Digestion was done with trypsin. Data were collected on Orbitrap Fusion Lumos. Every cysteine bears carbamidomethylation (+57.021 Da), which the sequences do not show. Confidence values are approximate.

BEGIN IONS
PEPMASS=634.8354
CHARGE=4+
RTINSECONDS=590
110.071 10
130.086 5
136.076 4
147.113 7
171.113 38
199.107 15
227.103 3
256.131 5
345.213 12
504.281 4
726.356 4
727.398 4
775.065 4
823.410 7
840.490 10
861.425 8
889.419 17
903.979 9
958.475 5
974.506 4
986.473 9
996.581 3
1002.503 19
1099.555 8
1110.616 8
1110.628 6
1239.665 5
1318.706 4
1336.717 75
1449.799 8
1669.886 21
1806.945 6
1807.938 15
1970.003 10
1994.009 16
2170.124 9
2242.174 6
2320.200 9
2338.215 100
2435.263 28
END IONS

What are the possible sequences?
TPPASLYHGYLPENGVLRPEPTK
Assignment confidence: 0.99
Alternative assignments: none close

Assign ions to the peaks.
mz,ion
110.071,imm(H)
130.086,y1-NH3
136.076,imm(Y)
147.113,y1
171.113,a2
199.107,b2
227.103,PE internal
256.131,PAS internal
345.213,y3
840.490,y7
903.979,y16++
974.506,b18-H2O++
996.581,y9
1110.628,y10
1239.665,y11
1318.706,y12-H2O
1336.717,y12
1449.799,y13
1669.886,y15
1806.945,y16
1970.003,y17
2170.124,y19
2320.200,y21-H2O
2338.215,y21
2435.263,y22

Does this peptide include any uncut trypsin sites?
None.

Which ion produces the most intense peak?
m/z 2338.215 corresponds to y21, i.e. the last 21 residues (PASLYHGYLPENGVLRPEPTK), charge 1+.